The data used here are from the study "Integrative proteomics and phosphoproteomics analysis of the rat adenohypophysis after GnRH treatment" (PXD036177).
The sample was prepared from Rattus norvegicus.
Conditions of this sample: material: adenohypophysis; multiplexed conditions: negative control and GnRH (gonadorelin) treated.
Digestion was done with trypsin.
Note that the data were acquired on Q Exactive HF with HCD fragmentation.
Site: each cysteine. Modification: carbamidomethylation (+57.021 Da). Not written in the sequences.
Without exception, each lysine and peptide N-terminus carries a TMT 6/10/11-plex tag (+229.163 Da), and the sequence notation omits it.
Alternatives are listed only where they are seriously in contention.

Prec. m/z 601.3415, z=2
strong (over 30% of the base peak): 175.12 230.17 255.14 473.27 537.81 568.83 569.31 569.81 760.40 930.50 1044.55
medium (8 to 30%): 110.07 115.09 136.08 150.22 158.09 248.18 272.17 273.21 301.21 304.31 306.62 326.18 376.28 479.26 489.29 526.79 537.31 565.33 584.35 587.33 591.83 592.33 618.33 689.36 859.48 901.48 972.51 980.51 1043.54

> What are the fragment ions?
230.17  whole tag
760.40  b6
255.14  y2-NH3
930.50  b8
175.12  y1
901.48  y9
859.48  b7
618.33  b4
689.36  b5
272.17  y2
273.21  a1
326.18  y3-NH3
301.21  b1
158.09  y1-NH3
584.35  y6
489.29  b3

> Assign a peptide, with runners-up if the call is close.
ASTEAAVAPR
ID confidence: firm